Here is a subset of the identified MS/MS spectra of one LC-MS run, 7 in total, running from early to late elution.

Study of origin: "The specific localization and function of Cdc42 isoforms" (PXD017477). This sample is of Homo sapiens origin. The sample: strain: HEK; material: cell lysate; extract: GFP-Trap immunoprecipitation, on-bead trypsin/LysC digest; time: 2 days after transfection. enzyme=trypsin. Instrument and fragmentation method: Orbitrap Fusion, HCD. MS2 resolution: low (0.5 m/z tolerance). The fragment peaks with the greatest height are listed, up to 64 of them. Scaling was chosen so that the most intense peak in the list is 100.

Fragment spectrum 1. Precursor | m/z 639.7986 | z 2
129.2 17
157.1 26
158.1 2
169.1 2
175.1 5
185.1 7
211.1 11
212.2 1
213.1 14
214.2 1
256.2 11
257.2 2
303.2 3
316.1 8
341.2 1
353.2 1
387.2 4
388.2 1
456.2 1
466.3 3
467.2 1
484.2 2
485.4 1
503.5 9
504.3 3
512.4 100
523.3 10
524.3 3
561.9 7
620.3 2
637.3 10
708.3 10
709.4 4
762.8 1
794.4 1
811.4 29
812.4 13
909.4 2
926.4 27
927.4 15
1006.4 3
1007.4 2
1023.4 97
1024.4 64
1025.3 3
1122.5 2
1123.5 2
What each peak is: y1 +R at 175.1; y2 +Q at 303.2; y3 +Y at 466.3; y4 +G at 523.3; y5 +N at 637.3; y6 +A at 708.3; y7 +C at 811.4; y8 +D at 926.4; y9 +P at 1023.4; y9^2 at 512.4; y10 +V at 1122.5; y10^2 at 561.9; b2 +GV at 157.1; b3 +V at 256.2; b4 +P at 353.2; y9-NH3 at 1006.4; a2 at 129.2; y3 isotope at 467.2; y4 isotope at 524.3; y6 isotope at 709.4; y7 isotope at 812.4; y8 isotope at 927.4; y9-NH3 isotope at 1007.4; y9 isotope at 1024.4
Peptide: GVVPDCANGYQR (90%)
Taxon: Homo sapiens
Neutral mass: 1277.583 Da

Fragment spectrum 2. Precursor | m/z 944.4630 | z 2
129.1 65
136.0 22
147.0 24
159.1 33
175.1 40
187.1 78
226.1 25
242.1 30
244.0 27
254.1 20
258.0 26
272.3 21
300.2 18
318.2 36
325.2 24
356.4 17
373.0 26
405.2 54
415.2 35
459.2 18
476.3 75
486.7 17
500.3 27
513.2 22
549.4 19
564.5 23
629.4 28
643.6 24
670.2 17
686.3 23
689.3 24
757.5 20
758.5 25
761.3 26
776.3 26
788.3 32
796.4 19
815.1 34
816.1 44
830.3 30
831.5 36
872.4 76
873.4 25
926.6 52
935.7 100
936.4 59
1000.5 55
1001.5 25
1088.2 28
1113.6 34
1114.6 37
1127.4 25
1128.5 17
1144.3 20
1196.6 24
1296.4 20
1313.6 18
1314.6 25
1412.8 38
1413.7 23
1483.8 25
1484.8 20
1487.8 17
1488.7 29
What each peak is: y1 +K at 147.0; y3 +GN at 318.2; y4 +S at 405.2; y5 +A at 476.3; y7 +WV at 761.3; y14^2 at 816.1; b2 +QE at 258.0; b4 +VR at 513.2; b9 at 1127.4; b9^2 at 564.5; b10 +W at 1313.6; b11 +V at 1412.8; b12 +A at 1483.8; y1-H2O at 129.1; y3-H2O at 300.2; y5-NH3 at 459.2; precursor-H2O^2 at 935.7; precursor-NH3^2 at 936.4; W immonium at 159.1; b9 isotope at 1128.5; b11 isotope at 1413.7; b12 isotope at 1484.8
Peptide: QEVRQEVEEWVASGNK (99%)
Chemical formula: C80H126N24O29
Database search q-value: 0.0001
Taxon: Homo sapiens
Neutral mass: 1886.911 Da

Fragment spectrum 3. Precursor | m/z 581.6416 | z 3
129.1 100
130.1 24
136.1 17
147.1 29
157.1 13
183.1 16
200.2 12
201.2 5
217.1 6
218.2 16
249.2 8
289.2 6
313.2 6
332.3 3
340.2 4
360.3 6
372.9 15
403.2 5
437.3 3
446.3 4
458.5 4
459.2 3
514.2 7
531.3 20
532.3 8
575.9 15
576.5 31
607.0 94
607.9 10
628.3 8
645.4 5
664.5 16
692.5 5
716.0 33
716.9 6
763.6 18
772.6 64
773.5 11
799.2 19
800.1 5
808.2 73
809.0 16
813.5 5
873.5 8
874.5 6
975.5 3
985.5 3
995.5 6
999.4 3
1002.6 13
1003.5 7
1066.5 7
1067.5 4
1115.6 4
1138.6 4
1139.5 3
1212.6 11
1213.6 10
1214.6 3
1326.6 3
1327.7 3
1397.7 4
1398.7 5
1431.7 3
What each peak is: y1 +K at 147.1; y2 +A at 218.2; y3 +A at 289.2; y4 +A at 360.3; y6 +RE at 645.4; y8 +EV at 873.5; y8^2 at 437.3; y9 +E at 1002.6; y10 +L at 1115.6; y11 +P at 1212.6; y11^2 at 607.0; y12 +D at 1327.7; y12^2 at 664.5; y13^2 +C at 716.0; y14^2 +L at 772.6; y15^2 +A at 808.2; b2 +KA at 200.2; b3 +L at 313.2; b3^2 at 157.1; b5 +CD at 531.3; b9 at 999.4; b12^2 +VRE at 692.5; y1-H2O at 129.1; y9-NH3 at 985.5; b2-NH3 at 183.1; b5-NH3 at 514.2; y7^2 or y10^3 at 372.9; b14^2 or y14-H2O^2 at 763.6; b15^2 or y15-H2O^2 at 799.2; precursor-H2O^3 at 575.9; b5 isotope at 532.3; y8 isotope at 874.5; y9 isotope at 1003.5; y11 isotope at 1213.6
Peptide: KALCDPLEEVREAAAK (90%)
Taxon: Homo sapiens
Neutral mass: 1741.903 Da

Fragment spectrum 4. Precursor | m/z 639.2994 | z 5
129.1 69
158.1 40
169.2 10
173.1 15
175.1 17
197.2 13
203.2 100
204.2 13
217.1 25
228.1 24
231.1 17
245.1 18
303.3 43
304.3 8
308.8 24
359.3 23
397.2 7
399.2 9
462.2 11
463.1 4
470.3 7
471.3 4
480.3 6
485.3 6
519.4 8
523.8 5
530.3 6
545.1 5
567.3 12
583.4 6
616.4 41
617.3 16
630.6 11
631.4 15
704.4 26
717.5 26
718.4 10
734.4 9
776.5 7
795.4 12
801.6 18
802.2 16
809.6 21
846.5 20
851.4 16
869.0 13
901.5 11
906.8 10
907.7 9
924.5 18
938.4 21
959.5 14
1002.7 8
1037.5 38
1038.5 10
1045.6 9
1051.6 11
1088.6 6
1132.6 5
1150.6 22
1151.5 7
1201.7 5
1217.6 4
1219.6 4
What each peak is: y1 +R at 175.1; y2 +K at 303.3; y4 +TD at 519.4; y5 +P at 616.4; y5^2 at 308.8; y6 +T at 717.5; y6^2 at 359.3; y7 +E at 846.5; y8 +L at 959.5; y8^2 at 480.3; y9 +E at 1088.6; y10 +M at 1219.6; y14^2 at 809.6; y23^3 at 869.0; b2 +MV at 231.1; y1-NH3 at 158.1; a2 at 203.2; y5 isotope at 617.3; y6 isotope at 718.4
Peptide: MVDENCVGFDHTVKPVSDMELETPTDKR (90%)
Taxon: Homo sapiens
Neutral mass: 3191.461 Da

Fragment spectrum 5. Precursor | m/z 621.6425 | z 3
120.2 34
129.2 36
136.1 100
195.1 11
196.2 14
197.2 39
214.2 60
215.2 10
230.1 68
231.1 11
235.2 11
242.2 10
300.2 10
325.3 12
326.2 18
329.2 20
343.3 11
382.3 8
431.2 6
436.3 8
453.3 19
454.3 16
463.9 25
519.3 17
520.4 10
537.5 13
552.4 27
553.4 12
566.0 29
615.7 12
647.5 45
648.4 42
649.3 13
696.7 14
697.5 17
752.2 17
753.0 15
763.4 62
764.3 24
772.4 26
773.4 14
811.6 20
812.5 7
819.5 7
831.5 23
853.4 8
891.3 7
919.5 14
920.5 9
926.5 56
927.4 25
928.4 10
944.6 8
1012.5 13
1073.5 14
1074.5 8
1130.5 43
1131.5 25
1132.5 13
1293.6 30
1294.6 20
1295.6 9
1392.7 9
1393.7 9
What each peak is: y4 at 519.3; y5 +E at 648.4; y6 +D at 763.4; y6^2 at 382.3; y7 +Y at 926.5; y7^2 at 463.9; y8 +F at 1073.5; y8^2 at 537.5; y9 +G at 1130.5; y9^2 at 566.0; y10 +Y at 1293.6; y10^2 at 647.5; y11 +V at 1392.7; y11^2 at 696.7; y13^2 +TQ at 811.6; b2 +QI at 242.2; b3 +T at 343.3; y1-H2O at 129.2; b3-NH3 at 326.2; b4-H2O at 453.3; b5-H2O at 552.4; b8-H2O at 919.5; a2 at 214.2; precursor-H2O^3 at 615.7; F immonium at 120.2; Y immonium at 136.1; b5-H2O isotope at 553.4; y5 isotope at 649.3; y6 isotope at 764.3; b8-H2O isotope at 920.5; y7 isotope at 927.4; y8 isotope at 1074.5; y9 isotope at 1131.5; y10 isotope at 1294.6; y11 isotope at 1393.7
Peptide: QITQVYGFYDECLRK (90%)
Neutral mass: 1861.906 Da

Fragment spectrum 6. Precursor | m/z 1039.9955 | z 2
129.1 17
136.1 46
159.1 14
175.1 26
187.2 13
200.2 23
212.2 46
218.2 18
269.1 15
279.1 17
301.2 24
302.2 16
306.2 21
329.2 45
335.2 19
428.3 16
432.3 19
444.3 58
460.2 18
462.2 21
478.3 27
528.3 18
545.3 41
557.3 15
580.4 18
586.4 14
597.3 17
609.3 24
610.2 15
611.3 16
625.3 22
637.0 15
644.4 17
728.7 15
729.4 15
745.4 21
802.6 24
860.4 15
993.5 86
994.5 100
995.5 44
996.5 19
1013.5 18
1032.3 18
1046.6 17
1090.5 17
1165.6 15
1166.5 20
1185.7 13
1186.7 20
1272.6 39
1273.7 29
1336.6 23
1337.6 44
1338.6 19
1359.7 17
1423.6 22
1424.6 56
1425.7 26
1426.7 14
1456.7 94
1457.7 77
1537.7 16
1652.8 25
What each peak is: y1 +R at 175.1; y2 +M at 306.2; y5 +CTV at 609.3; y9 at 993.5; y11 +GD at 1165.6; y13 +GN at 1336.6; y14 +S at 1423.6; b2 +GT at 159.1; b4 +AV at 329.2; b5 +V at 428.3; y10-H2O at 1090.5; b3-H2O at 212.2; b13-NH3 at 1166.5; a4 at 301.2
Peptide: GTAVVDLSGNGDPSSICTVMR (90%)
Taxon: Homo sapiens
Neutral mass: 2077.976 Da

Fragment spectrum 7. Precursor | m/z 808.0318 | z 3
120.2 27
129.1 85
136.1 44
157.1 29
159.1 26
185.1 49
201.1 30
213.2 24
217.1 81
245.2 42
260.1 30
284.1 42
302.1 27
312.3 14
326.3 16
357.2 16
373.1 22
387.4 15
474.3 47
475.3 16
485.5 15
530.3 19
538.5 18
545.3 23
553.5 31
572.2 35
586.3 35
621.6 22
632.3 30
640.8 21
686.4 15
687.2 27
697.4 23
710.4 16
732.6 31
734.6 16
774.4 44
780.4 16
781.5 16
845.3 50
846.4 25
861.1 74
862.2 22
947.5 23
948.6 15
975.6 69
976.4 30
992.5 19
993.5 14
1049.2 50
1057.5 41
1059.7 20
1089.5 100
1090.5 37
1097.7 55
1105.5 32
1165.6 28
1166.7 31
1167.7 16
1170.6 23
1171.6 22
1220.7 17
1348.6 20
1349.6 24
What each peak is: y4 at 572.2; y5 +D at 687.2; y6 +S at 774.4; y7 +A at 845.3; y8 +F at 992.5; y9 +P at 1089.5; y9^2 at 545.3; y12 +GSD at 1348.6; y15^2 +PFK at 861.1; y18^2 +GGD at 975.6; y19^2 +F at 1049.2; y20^2 +P at 1097.7; b3 +IDP at 326.3; b5 +FG at 530.3; y1-H2O at 157.1; b10-NH3 at 1057.5; b15-H2O^2 at 780.4; a2 at 201.1; F immonium at 120.2; y7 isotope at 846.4; y8 isotope at 993.5; y9 isotope at 1090.5
Peptide: IDPFGGDPFKGSDPFASDCFFR (90%)
Taxon: Homo sapiens
Neutral mass: 2421.074 Da